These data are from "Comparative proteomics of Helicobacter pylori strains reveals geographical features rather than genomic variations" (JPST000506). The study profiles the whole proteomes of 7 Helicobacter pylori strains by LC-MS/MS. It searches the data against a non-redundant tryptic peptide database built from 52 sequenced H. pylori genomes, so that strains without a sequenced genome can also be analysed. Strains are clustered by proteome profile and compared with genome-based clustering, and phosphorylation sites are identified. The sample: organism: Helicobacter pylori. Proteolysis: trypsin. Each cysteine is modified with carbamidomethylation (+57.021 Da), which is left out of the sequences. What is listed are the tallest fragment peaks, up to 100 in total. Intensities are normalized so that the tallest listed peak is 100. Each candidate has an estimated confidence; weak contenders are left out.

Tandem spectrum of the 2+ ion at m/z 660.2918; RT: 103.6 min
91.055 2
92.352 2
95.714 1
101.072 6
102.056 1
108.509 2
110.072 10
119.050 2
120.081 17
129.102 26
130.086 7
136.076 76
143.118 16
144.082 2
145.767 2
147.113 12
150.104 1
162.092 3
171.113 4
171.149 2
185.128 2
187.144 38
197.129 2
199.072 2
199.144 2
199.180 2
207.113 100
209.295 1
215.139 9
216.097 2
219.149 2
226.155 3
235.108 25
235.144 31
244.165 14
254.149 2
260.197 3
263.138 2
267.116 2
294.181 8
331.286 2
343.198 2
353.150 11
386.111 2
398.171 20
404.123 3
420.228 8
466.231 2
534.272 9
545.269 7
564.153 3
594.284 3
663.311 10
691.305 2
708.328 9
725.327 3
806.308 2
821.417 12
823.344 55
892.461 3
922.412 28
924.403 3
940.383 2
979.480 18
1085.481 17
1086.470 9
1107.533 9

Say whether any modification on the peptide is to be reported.
Modifications to report: none.

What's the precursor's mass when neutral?
1318.569 Da, calculated as (m/z − 1.00728) × 2.

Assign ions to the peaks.
147.113 y1+ +K
260.197 y2+ +L
420.228 y3+ +C
534.272 y4+ +N
663.311 y5+ +E
823.344 y6+ +C
922.412 y7+ +V
1085.481 y8+ +Y
235.108 b2+ +SF
398.171 b3+ +Y
129.102 y1-H2O+
130.086 y1-NH3+
207.113 a2+
235.144 int YV-CO
263.138 int YV
386.111 int CEN-H2O
404.123 int CEN
564.153 int CENC
102.056 immonium E
120.081 immonium F
136.076 immonium Y

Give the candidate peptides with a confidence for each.
1. SFYVCENCLK | 99%

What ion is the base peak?
m/z 207.113 is labelled a2+, which refers to the first 2 residues (SF), charge 1+, minus CO.

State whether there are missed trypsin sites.
Missed cleavages: none.

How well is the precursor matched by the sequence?
The m/z calculates to 660.2916, so the error is +0.3 ppm.

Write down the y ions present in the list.
y1, y2, y3, y4, y5, y6, y7 and y8.